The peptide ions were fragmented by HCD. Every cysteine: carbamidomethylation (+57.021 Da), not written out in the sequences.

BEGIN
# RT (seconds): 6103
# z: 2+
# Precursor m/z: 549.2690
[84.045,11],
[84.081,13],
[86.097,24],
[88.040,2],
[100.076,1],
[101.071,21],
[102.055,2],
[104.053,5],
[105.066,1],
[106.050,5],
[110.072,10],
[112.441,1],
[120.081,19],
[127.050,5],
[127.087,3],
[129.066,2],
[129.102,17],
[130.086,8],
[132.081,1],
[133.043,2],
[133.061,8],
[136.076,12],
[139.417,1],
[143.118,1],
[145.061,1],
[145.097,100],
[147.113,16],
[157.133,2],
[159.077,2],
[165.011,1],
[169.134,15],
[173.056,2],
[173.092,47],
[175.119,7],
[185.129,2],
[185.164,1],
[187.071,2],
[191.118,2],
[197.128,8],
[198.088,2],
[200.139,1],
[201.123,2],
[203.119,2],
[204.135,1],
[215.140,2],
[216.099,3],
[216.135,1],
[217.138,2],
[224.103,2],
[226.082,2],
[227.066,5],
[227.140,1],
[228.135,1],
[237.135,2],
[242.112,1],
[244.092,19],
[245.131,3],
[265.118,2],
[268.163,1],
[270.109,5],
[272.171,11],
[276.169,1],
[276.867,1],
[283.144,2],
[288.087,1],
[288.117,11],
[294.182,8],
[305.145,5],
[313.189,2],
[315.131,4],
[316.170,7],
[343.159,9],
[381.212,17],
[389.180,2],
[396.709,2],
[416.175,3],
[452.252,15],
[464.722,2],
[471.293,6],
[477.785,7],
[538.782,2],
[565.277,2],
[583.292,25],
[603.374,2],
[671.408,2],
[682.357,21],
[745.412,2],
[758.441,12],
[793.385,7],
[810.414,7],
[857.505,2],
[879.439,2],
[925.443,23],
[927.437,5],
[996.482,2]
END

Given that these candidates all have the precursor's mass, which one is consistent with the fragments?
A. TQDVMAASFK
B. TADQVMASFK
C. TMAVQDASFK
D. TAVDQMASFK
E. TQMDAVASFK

B, namely TADQVMASFK.

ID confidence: 0.99
Annotation:
mz,ion
145.097,a2
173.092,b2
583.292,y5
925.443,y8
682.357,y6
101.071,immonium Q
120.081,immonium F
244.092,internal-DQ
129.102,y1-H2O
381.212,y3
147.113,y1
452.252,y4
84.081,immonium K-NH3
84.045,immonium Q-NH3
288.117,b3
343.159,internal-DQV
130.086,y1-NH3
294.182,y2
793.385,y7-NH3
810.414,y7
270.109,b3-H2O
104.053,immonium M
315.131,internal-ADQ
216.099,internal-DQ-CO
416.175,b4
88.040,immonium D
187.071,internal-AD
565.277,y5-H2O
159.077,internal-AS
283.144,y5-H2O++
996.482,y9
396.709,y7-H2O++
200.139,internal-QV-CO
276.169,y2-H2O
228.135,internal-QV